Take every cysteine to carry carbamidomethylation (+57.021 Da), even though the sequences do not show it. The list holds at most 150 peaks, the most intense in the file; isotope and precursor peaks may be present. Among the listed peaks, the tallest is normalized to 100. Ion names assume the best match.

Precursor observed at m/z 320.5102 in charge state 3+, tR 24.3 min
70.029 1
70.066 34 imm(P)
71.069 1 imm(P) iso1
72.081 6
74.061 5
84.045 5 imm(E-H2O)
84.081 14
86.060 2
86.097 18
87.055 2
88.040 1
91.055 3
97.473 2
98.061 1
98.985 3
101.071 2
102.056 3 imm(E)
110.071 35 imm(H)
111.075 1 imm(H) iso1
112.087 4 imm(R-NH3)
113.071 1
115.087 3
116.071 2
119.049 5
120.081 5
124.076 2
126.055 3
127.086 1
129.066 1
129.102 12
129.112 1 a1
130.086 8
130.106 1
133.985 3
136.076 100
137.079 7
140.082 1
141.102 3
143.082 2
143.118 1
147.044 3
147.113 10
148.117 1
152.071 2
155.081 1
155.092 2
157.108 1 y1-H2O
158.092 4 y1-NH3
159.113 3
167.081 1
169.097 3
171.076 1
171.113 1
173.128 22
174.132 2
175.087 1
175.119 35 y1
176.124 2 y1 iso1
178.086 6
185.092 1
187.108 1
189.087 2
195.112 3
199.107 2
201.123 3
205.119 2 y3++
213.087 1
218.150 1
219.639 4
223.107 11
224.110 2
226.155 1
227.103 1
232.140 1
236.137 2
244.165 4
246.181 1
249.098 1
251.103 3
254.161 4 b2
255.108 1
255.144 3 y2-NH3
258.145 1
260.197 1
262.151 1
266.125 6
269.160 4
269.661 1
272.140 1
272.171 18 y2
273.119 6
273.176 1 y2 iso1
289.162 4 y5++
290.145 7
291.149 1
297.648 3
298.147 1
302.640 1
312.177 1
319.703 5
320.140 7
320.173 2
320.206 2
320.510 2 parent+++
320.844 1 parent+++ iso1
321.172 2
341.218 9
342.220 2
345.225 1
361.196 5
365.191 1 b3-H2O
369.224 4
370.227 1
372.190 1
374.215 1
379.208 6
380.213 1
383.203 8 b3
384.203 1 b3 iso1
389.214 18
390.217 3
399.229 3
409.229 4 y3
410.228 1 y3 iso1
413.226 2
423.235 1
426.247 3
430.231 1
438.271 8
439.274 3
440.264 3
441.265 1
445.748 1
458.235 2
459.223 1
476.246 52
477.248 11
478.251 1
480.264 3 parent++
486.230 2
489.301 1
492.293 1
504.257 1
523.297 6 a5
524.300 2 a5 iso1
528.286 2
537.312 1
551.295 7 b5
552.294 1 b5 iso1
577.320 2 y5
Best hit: RPEPAHPR (near certain)
Mods: none
Formula: C41H66N16O11
Calculated mass: 958.5097 Da
Mass error: -1.0 ppm
Explained intensity: 27%
Backbone bonds with an ion: 5 of 7
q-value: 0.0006
Protein: Cell adhesion molecule 3 (Cadm3, Q99N28)
Location: 236-243
Order taken from the database: R1-P2, P4-A5

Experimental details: Species sampled: Mus musculus. Conditions of this sample: genotype: wild type. The digesting enzyme was trypsin. Mass spectrometer: Q Exactive Plus. Fragmentation method: HCD.